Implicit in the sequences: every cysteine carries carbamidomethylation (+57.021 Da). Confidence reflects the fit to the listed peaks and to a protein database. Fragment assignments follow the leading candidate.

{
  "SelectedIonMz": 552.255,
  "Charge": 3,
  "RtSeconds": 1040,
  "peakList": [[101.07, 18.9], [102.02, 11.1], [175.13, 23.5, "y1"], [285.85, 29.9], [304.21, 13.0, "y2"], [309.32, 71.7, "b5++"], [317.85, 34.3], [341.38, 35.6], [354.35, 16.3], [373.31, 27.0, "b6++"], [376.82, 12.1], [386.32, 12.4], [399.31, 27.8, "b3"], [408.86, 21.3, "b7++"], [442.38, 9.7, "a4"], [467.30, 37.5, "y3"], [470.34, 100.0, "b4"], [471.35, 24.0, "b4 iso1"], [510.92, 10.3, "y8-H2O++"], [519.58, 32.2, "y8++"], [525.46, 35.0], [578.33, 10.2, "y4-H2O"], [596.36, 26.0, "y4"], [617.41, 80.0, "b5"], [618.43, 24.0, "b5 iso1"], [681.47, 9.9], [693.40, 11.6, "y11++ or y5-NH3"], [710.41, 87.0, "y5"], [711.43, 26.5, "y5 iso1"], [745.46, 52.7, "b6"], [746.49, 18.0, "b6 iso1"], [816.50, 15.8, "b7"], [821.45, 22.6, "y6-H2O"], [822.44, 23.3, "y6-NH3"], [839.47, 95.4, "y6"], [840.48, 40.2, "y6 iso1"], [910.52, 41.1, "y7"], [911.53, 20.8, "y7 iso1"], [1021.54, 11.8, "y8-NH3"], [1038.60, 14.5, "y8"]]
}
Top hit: RLEAM[+15.9949]QAENEYER
Match probability: 99%
Calculated mass: 1653.7417 Da
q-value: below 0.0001
Organism: Toxoplasma gondii
Order not shown by the fragments: R1-E3

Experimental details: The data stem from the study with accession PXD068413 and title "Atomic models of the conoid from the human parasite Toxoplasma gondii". Source organism: Toxoplasma gondii. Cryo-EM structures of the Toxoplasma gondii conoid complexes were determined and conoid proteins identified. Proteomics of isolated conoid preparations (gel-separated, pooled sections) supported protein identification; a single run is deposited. Enzymatic digestion was performed using trypsin. MS instrument: Orbitrap Eclipse. Fragment masses are of low resolution, good to about 0.5 m/z.